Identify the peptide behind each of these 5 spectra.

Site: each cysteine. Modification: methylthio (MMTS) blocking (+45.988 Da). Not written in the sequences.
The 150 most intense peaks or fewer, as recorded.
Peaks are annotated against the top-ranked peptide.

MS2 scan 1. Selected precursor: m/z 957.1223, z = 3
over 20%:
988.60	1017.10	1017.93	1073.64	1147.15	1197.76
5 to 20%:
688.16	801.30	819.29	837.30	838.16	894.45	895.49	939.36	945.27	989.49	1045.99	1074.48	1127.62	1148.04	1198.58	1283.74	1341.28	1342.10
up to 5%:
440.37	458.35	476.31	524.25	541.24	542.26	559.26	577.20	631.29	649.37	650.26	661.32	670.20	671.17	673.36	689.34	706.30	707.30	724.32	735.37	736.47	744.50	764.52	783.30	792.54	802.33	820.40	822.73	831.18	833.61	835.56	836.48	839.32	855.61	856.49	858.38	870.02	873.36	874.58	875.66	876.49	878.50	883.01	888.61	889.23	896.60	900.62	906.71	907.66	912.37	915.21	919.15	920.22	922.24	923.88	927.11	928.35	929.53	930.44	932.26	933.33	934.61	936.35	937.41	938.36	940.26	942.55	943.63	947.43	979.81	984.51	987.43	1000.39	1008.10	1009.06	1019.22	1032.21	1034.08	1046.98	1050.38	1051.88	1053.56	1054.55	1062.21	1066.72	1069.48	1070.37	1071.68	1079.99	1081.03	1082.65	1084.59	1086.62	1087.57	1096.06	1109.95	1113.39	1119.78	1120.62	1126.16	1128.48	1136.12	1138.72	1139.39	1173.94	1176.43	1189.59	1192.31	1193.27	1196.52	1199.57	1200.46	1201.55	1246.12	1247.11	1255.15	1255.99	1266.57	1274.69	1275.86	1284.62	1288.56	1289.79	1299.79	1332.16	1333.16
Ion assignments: y4+ (524.25); y7+ (873.36); y8+ (987.43); y9+ (1086.62); y15++ (895.49); y17++ (988.60); y18++ (1017.10); y19++ (1073.64); y20++ (1147.15); y21++ (1197.76); y22++ (1255.15); y23++ (1283.74); y24++ (1341.28); b7+ (724.32); b8+ (837.30); b8-H2O+ (819.29); b8-H2O+ isotope (820.40)
Leading candidate: STN(+0.98)GDTFLGGEDFDNVLVNHLVTEFK
Reliability: highly likely, 95%
Close rivals: none close
Precursor neutral mass: 2868.345 Da

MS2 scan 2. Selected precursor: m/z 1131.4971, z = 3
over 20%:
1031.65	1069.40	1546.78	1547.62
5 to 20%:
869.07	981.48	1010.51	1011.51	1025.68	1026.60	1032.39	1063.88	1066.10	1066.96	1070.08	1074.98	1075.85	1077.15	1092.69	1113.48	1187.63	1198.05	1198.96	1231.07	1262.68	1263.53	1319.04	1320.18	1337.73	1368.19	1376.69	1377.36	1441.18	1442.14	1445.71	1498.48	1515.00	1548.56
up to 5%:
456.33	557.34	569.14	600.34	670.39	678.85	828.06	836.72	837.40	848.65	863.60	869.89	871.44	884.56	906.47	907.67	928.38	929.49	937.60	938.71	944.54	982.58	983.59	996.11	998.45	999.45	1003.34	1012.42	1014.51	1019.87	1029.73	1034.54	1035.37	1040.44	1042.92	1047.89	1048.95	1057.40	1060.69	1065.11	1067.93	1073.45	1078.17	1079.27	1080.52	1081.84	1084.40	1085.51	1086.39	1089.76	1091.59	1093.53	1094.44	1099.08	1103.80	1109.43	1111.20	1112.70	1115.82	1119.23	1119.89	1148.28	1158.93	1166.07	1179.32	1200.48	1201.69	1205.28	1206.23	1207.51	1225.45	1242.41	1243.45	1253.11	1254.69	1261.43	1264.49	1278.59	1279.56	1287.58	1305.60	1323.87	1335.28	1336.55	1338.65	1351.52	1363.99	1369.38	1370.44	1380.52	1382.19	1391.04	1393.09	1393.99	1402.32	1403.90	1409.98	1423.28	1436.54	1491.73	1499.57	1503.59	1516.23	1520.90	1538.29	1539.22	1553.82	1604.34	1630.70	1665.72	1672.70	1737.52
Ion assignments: y7+ (871.44); y11+ (1205.28); y16++ (869.07); y17++ (937.60); y19++ (1074.98); y21++ (1198.05); y22++ (1262.68); y23++ (1319.04); y24++ (1376.69); y26++ (1498.48); y27++ (1546.78); y27+++ (1031.65); y28+++ (1069.40)
Leading candidate: ANLPNEDLEFVQFHPTGIYGAGCLM(+15.99)TEGCR selected as M+2
Reliability: highly likely, 90%
Close rivals: none close
Precursor neutral mass: 3391.469 Da (M+2 peak)

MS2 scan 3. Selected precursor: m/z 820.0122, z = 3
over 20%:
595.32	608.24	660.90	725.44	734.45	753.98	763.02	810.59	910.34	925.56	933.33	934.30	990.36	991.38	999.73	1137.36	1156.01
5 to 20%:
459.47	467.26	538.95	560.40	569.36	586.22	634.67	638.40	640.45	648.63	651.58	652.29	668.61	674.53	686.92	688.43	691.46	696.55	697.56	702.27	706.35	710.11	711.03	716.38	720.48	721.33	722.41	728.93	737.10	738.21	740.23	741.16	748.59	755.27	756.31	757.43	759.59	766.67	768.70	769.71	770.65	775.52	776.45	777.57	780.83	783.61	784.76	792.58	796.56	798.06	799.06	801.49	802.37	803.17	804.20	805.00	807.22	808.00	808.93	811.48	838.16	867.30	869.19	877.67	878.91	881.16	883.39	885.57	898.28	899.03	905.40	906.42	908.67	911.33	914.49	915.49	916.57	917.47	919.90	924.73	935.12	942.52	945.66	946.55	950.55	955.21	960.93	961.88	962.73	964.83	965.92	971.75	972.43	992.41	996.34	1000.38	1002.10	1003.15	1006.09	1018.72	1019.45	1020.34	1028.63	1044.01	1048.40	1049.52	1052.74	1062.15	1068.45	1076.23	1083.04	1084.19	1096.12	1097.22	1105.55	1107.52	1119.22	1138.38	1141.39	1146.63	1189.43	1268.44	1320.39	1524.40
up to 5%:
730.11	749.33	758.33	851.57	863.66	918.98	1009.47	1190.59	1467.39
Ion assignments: y6+ (608.24); y7+ (721.33); y9+ (933.33); y9++ (467.26); y10+ (990.36); y11+ (1137.36); y11++ (569.36); y12+ (1268.44); y13++ (691.46); b5+ (586.22); b9+ (1076.23); b10+ (1189.43); b10++ (595.32); b11+ (1320.39); b11++ (660.90); b12+ (1467.39); b12++ (734.45); b13++ (763.02); b16++ (925.56); b17++ (999.73); b18++ (1028.63); b20++ (1105.55); b21++ (1156.01); b12-H2O++ (725.44); b13-H2O++ (753.98); b18-H2O++ (1019.45); y7+ isotope (722.41); y9+ isotope (934.30); y10+ isotope (991.38); y11+ isotope (1138.38); b10+ isotope (1190.59)
Leading candidate: DM(+15.99)HGETPYEIMFGPDICGPGTK selected as M+1
Reliability: almost certain, 99%
Close rivals: none close
Precursor neutral mass: 2457.015 Da (M+1 peak)

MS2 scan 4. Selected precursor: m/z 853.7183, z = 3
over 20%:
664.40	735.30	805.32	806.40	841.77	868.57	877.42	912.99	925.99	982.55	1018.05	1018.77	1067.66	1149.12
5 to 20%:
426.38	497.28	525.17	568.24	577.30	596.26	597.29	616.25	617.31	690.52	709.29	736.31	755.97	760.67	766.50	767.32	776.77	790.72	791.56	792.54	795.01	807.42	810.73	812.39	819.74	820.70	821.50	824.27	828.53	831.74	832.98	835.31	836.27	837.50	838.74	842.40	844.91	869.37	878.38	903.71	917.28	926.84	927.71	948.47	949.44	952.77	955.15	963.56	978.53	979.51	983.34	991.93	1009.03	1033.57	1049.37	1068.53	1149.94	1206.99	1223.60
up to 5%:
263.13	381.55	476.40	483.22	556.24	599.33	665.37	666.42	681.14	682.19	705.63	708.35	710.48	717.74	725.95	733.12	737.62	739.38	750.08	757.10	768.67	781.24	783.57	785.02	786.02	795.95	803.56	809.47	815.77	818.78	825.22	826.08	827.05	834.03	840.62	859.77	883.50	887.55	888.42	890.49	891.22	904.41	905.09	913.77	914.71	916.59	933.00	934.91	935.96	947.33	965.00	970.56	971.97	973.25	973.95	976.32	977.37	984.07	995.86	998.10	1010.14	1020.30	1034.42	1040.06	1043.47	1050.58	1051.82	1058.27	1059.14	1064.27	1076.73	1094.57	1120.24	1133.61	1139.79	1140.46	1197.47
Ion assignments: y5+ (577.30); y6+ (664.40); y7+ (735.30); y8+ (806.40); y9+ (877.42); y10+ (978.53); y15++ (795.01); y16++ (868.57); y17++ (925.99); y18++ (982.55); y19++ (1018.05); y20++ (1067.66); y21++ (1149.12); b4+ (525.17); b5+ (596.26); b6+ (709.29); b7+ (824.27); b13++ (791.56); b14++ (841.77); b16++ (912.99); b17++ (948.47); y19-H2O++ (1009.03); b14-H2O++ (832.98); y6+ isotope (665.37); b6+ isotope (710.48); y7+ isotope (736.31); y8+ isotope (807.42); b7+ isotope (825.22); y9+ isotope (878.38); y10+ isotope (979.51)
Leading candidate: LCYVALDFEQEMATAAASTSLEK + a sodium ion in place of a proton (+21.982 Da) (site open)
Reliability: highly likely, 90%
Close rivals: none close
Precursor neutral mass: 2558.133 Da

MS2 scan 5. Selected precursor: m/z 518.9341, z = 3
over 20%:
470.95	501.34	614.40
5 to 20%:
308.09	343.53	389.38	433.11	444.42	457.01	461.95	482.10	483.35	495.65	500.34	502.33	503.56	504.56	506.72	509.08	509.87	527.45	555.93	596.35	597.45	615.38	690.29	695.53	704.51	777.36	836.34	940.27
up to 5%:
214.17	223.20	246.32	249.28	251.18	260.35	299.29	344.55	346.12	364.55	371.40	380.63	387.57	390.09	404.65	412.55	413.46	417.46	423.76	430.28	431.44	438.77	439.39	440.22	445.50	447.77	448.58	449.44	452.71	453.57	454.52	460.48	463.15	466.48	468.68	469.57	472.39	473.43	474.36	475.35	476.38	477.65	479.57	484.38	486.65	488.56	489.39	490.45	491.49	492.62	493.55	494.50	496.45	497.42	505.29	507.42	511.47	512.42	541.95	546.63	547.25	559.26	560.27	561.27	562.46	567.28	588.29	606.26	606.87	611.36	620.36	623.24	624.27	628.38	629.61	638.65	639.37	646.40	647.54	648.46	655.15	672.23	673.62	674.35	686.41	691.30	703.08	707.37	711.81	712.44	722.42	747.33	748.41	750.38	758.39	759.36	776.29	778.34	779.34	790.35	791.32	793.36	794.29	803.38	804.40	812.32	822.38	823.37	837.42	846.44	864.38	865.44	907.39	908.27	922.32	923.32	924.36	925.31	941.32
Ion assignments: y4+ (444.42); y5+ (501.34); y6+ (614.40); b5+ (561.27); b6+ (690.29); b8+ (940.27); b8++ (470.95); b9++ (527.45); b10++ (555.93); b13++ (704.51); y5-H2O+ (483.35); b8-H2O++ (461.95); b7+ or y7+ (777.36); y4+ isotope (445.50); y5+ isotope (502.33); b5+ isotope (562.46); y6+ isotope (615.38); b6+ isotope (691.30); b8+ isotope (941.32)
Leading candidate: MKETAESYLGTPVK selected as M+1
Reliability: almost certain, 99%
Close rivals: none close
Precursor neutral mass: 1553.780 Da (M+1 peak)

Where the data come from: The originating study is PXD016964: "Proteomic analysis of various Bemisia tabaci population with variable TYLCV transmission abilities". Source species: Bemisia tabaci. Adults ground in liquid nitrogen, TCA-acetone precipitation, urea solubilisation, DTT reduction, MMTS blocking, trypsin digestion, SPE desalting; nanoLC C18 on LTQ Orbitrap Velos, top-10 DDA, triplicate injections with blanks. Recorded for this sample: material: whole adult insects; medium: cotton seedlings. The protease used was trypsin. Tandem mass spectra were obtained on LTQ Orbitrap Velos. Fragments were measured at unit resolution, so match them within 0.5 m/z.